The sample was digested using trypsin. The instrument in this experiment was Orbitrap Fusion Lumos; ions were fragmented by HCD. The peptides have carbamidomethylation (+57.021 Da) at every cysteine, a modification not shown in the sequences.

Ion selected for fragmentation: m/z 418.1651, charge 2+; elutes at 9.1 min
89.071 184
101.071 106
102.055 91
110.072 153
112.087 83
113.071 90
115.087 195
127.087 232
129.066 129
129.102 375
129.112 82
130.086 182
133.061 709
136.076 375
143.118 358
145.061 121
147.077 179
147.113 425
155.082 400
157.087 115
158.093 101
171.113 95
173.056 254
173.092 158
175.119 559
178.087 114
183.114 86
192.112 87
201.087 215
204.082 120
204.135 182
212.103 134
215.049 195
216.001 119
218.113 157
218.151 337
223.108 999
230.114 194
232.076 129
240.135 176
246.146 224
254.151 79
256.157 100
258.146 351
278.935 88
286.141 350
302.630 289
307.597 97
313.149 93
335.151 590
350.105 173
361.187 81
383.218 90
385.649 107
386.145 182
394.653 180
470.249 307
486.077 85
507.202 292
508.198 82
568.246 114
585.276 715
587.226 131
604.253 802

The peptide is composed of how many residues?
The peptide has 7 residues.

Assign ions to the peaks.
112.087 → R-NH3 immonium
129.112 → R immonium
158.093 → y1-NH3
175.119 → y1
204.082 → a2
232.076 → b2
302.630 → y5^2+
335.151 → y2
386.145 → b4
507.202 → y4
587.226 → y5-NH3
604.253 → y5

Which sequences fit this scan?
{"ACPGDCR": "highly likely"}

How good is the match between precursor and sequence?
Theory gives m/z 418.1629; the error is then +5.2 ppm.